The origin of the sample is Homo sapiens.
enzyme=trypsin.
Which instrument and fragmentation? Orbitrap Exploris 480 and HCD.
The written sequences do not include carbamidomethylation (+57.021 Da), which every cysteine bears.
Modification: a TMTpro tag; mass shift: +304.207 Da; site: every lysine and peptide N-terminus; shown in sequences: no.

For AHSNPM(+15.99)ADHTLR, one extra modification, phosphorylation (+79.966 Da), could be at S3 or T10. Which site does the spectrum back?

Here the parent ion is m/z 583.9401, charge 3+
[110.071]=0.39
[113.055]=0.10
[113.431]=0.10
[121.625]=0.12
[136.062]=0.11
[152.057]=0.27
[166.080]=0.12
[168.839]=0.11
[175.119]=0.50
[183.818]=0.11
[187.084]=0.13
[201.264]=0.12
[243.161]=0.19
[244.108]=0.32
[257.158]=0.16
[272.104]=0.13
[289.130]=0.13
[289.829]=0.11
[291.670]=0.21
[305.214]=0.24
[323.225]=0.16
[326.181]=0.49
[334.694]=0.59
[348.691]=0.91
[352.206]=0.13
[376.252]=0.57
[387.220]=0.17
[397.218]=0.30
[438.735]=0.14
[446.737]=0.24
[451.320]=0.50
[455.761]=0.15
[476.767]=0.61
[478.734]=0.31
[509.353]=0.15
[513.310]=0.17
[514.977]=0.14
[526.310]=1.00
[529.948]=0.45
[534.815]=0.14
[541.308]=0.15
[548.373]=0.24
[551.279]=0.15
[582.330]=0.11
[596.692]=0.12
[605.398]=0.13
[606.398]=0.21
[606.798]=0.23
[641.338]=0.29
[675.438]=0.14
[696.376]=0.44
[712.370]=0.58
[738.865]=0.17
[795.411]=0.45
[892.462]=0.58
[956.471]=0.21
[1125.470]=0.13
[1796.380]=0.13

When tested against y8²⁺ at 478.734, y4 at 526.310 and y6 at 712.370, the placement at S3 holds and the placement at T10 does not. The modification resides on S3; written in full, AHS(+79.97)NPM(+15.99)ADHTLR.

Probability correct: 0.99
Fragment annotation:
110.071  H immonium
175.119  y1
257.158  b2²⁺
291.670  b3-H3PO4²⁺
305.214  intact tag
348.691  b4-H3PO4²⁺
376.252  b1
397.218  b5-H3PO4²⁺
446.737  y8-CH4SO²⁺
478.734  y8²⁺
513.310  b2
526.310  y4
551.279  parent-H3PO4³⁺
582.330  b3-H3PO4
641.338  y5
696.376  b4-H3PO4
712.370  y6
795.411  y7-CH4SO
892.462  y8-CH4SO
956.471  y8